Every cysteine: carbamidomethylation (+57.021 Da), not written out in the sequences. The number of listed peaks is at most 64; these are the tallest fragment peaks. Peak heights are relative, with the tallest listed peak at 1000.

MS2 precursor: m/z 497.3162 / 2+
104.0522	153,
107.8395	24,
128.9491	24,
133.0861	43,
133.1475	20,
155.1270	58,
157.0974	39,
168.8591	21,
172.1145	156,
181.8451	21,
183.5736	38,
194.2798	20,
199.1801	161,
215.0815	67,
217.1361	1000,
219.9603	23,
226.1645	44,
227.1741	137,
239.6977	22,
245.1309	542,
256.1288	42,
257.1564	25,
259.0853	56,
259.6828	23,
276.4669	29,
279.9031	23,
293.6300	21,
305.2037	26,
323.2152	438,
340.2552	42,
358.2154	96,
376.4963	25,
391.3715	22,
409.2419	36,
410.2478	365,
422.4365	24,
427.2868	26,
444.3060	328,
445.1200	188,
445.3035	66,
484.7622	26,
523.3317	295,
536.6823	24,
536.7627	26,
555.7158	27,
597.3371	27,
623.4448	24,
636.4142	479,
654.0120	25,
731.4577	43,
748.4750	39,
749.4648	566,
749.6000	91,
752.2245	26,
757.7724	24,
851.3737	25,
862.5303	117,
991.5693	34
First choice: MLILISPAK[Label:13C(6)15N(2)]
Estimated probability: 99%
Lower-ranked matches: n/a
Formula: C40[13C]6H84N8[15N]2O11S
Calculated mass: 992.6184 Da
Precursor mass error: -0.5 ppm
Explained intensity: 61%
Bonds covered: 7 of 8
Source protein: UPF0246 protein YaaA (yaaA, Q8XA76)
Position in protein: 1-9
Species: Escherichia coli
Residues whose order the peaks leave open: M1-L2
Peak assignments: 155.1270: y1 +K[Label:13C(6)15N(2)]; 226.1645: y2 +A; 323.2152: y3 +P; 410.2478: y4 +S; 523.3317: y5 +I; 636.4142: y6 +L; 245.1309: b2 +ML; 358.2154: b3 +I; 305.2037: y3-H2O; 217.1361: a2; 199.1801: internal LI-CO; 227.1741: internal LI; 256.1288: internal SPA; 340.2552: internal LIL; 427.2868: internal ILIS; 104.0522: imm(M)

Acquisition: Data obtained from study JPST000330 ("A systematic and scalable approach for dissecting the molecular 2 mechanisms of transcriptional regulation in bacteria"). Organism of origin: Escherichia coli. The protein sample was treated with trypsin for digestion. Note that the data were acquired on LTQ Orbitrap Elite with HCD fragmentation.